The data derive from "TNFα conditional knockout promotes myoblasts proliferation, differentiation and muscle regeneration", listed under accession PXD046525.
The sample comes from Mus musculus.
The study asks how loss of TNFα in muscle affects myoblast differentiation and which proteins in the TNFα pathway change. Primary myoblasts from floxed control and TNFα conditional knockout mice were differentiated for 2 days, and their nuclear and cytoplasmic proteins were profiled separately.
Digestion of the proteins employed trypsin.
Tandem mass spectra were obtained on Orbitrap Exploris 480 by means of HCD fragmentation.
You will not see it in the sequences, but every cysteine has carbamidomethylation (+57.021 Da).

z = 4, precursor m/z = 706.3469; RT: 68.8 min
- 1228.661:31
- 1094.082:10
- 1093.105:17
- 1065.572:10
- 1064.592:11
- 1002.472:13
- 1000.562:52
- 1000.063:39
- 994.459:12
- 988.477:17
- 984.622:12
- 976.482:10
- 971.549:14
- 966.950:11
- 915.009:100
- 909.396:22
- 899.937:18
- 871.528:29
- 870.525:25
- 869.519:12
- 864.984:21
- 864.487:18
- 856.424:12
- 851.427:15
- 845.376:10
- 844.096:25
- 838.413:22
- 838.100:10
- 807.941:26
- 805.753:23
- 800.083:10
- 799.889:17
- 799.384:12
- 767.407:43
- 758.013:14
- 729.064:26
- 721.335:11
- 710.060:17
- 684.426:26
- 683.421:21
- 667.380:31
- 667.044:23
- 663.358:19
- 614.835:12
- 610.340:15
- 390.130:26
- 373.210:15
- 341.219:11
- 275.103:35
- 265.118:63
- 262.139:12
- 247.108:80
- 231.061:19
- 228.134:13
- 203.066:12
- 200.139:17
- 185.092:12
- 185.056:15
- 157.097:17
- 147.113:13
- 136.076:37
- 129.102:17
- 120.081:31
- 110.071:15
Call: EYDDN[Deamidated]GEGITIFRPLHLANKFEDK
Confidence: 95%
Matched intensity: 57% | Backbone bonds with an ion: 13 of 23 | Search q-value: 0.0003 | Protein: Protein disulfide-isomerase A3 (Pdia3, P27773) | Neutral mass: 2821.358 Da
Peaks accounted for:
915.009	y15^2
265.118	a2
1000.562	y17^2 M+1
767.407	y20^3
1000.063	y17^2
136.076	imm Y
275.103	b2-18
120.081	imm F
667.380	y17^3 M+1
390.130	b3-18
807.941	y13^2
729.064	y19^3
844.096	y22^3
805.753	y21^3
667.044	y17^3
864.984	y14^2 M+1
231.061	internal DD
864.487	y14^2
129.102	y1-18
710.060	y18^3
1093.105	y19^2
851.427	y7
110.071	imm H
610.340	y15^3
971.549	y16^2
147.113	y1
262.139	y2
203.066	internal DD-28
1064.592	y18^2